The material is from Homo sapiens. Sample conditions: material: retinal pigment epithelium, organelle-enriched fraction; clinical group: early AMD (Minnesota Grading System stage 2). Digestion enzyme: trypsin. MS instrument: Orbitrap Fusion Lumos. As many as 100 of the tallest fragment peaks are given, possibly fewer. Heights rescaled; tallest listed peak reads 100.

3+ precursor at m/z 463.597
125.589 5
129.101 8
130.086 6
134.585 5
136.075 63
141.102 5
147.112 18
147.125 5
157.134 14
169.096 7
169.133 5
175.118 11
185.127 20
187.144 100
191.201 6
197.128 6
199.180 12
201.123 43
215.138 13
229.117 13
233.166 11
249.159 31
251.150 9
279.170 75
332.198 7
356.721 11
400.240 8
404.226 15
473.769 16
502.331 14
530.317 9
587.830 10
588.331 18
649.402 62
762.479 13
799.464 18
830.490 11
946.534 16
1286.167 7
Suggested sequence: TLDIFSHITTLK
Assignment confidence: very strong, 99%
Runners-up: none in contention
Theoretical neutral mass: 1387.7711 Da
Cleavages seen: 6 of 11
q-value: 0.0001
Taxon: Homo sapiens
Precursor neutral mass: 1387.769 Da
Fragment assignments:
ion	m/z
y(1)	147.112
y(6)++	356.721
y(7)	799.464
y(7)++	400.240
y(8)	946.534
y(8)++	473.769
y(9)++	530.317
y(10)++	587.830
b(2)	215.138
y(1)-H2O	129.101
y(1)-NH3	130.086
b(2)-H2O	197.128
a(2)	187.144